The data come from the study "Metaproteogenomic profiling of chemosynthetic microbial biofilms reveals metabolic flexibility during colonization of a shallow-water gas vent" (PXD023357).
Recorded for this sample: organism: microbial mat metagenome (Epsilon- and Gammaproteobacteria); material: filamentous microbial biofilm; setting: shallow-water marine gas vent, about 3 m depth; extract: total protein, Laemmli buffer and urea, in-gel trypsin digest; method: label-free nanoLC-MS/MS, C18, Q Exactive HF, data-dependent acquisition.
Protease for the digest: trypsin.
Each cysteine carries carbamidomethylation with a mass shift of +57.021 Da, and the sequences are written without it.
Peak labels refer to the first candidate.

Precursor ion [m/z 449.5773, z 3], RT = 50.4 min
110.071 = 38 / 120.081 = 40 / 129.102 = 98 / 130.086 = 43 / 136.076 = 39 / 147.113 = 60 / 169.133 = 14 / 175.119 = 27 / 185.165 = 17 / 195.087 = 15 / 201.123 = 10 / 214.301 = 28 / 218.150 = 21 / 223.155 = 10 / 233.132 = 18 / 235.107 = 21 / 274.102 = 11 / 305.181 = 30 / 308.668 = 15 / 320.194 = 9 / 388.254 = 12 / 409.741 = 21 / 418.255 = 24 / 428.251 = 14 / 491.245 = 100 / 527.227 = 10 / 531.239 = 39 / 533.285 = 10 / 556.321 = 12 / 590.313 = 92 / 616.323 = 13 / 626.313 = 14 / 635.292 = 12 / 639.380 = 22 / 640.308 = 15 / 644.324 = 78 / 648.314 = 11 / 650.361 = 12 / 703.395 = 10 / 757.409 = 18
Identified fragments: 129.102: y1-H2O, 130.086: y1-NH3, 147.113: y1, 201.123: y2-NH3, 218.150: y2, 274.102: int. GES, 305.181: y3, 428.251: int. KGEI, 491.245: y5, 531.239: b5, 590.313: y6, 626.313: b6-H2O, 644.324: b6, 703.395: y7, 757.409: b7
Proposed peptide: TDKGEILVGESAK (almost certain)
Mods: none
Explained intensity: 58%
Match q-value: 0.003
Observed mass: 1345.710 Da
Specificity: one end was not made by the enzyme
Residues the ladder does not order: T1-E5, G9-E10